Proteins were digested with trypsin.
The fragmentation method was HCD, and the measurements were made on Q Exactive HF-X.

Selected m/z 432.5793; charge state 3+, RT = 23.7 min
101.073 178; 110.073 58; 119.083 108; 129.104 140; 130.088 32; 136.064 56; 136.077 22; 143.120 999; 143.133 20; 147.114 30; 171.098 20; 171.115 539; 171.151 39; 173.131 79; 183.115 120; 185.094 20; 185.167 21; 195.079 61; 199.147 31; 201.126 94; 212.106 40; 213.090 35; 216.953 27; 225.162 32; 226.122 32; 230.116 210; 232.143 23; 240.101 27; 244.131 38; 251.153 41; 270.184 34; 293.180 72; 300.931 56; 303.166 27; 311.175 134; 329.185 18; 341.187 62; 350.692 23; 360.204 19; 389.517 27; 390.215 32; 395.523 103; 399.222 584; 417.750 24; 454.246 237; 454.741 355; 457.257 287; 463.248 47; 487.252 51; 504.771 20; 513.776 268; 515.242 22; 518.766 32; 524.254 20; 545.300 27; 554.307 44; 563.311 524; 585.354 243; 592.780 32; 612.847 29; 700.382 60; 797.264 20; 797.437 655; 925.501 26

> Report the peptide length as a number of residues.
Number of residues: 12.

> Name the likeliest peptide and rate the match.
* AVVTQPDKPQGR: near certain, 99%

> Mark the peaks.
[(101.073, "immonium Q"), (143.120, "a2"), (171.115, "b2"), (171.151, "int(VV-CO)"), (173.131, "int(VT-CO)"), (183.115, "int(VT-H2O)"), (185.094, "int(PD-CO)"), (199.147, "int(VV)"), (201.126, "int(VT)"), (212.106, "int(TQ-H2O)"), (213.090, "int(PD)"), (226.122, "int(QP)"), (230.116, "int(TQ)"), (232.143, "y2"), (244.131, "int(DK)"), (270.184, "b3"), (293.180, "y5 2+"), (311.175, "int(VTQ-H2O)"), (329.185, "int(VTQ)"), (341.187, "int(PDK)"), (350.692, "y6 2+"), (360.204, "y3"), (390.215, "y7-H2O 2+"), (399.222, "y7 2+"), (454.246, "y8-H2O 2+"), (454.741, "y8-NH3 2+"), (457.257, "y4"), (463.248, "y8 2+"), (504.771, "y9-H2O 2+"), (513.776, "y9 2+"), (554.307, "y10-H2O 2+"), (563.311, "y10 2+"), (585.354, "y5"), (612.847, "y11 2+"), (700.382, "y6"), (797.437, "y7"), (925.501, "y8")]

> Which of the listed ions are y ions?
y2, y3, y4, y5, y6, y7, y8, y9, y10 and y11.

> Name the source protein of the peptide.
Methionyl-tRNA formyltransferase (fmt, A0AB35FYJ5, Leuconostoc gelidum), residues 31 to 42; the same sequence is also encoded elsewhere (other genes: 1).

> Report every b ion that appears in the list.
b2 and b3.